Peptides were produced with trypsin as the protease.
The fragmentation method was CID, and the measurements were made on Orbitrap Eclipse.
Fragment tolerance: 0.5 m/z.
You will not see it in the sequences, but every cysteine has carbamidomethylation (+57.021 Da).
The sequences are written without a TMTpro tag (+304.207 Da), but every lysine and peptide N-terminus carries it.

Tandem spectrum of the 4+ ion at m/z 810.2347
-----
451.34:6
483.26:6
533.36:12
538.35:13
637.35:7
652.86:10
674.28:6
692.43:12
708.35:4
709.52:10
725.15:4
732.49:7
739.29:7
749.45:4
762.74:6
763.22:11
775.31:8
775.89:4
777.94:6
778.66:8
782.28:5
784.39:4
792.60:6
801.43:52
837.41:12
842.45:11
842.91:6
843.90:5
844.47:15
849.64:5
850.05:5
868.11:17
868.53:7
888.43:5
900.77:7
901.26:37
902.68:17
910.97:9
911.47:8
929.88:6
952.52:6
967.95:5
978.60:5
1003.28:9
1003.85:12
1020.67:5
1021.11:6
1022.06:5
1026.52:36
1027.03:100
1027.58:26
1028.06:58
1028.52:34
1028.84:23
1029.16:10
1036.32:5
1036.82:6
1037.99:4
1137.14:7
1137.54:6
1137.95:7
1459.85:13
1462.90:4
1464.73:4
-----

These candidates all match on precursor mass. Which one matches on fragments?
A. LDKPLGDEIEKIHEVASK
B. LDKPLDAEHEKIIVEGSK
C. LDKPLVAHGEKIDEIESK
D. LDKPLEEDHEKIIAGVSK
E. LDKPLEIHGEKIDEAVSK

The answer is LDKPLEIHGEKIDEAVSK, option E.

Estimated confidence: confident, 99%
Fragment ions:
y1 451.34
y2 538.35
y3 637.35
y4 708.35
y5 837.41
y6 952.52
y8++ 749.45
y10++ 842.45
y11++ 910.97
y15++ 1137.14
b2 533.36
b6++ 652.86
b7++ 709.52
b8++ 777.94
b12+++ 763.22
b13+++ 801.43
b14+++ 844.47
b15+++ 868.11
b16+++ 901.26
y16+++ or y11-NH3++ 902.68